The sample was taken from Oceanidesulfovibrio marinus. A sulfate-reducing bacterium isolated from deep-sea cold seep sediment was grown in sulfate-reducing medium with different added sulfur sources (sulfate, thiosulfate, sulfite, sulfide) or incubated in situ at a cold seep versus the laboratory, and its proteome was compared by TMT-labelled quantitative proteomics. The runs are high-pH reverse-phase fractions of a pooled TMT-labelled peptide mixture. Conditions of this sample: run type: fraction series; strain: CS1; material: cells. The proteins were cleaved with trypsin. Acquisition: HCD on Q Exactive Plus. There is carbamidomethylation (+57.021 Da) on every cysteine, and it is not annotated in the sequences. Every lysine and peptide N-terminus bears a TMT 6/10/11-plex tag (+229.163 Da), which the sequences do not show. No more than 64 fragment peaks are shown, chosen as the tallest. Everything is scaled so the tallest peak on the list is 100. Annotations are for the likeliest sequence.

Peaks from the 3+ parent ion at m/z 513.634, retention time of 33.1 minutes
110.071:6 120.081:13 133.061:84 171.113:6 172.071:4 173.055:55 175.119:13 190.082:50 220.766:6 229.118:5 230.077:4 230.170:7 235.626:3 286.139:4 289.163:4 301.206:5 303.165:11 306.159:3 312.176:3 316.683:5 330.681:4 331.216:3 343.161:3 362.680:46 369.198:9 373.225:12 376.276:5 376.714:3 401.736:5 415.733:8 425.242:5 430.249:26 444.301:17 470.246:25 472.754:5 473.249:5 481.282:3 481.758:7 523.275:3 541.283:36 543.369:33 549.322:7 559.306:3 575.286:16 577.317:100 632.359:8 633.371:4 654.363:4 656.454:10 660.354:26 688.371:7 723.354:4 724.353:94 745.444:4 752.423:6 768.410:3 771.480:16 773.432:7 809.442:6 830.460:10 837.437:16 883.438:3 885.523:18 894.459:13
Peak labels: 541.283 is y5; 543.369 is b3; 470.246 is y4; 885.523 is b6; 444.301 is b2; 771.480 is b5; 175.119 is y1; 656.454 is b4; 369.198 is y3; 230.170 is whole tag; 110.071 is H immonium; 654.363 is y6; 343.161 is internal LDN; 331.216 is b1; 523.275 is y5-H2O; 235.626 is y4(2+); 768.410 is y7; 883.438 is y8; 312.176 is y2
Leading candidate: TIVLDNLATGHR (confidence 99%)
Modified residues: only the fixed ones
Monoisotopic mass: 1537.8779 Da
Cleavages seen: 11 of 11
Species: Oceanidesulfovibrio marinus
Order not fixed by the main ion series: none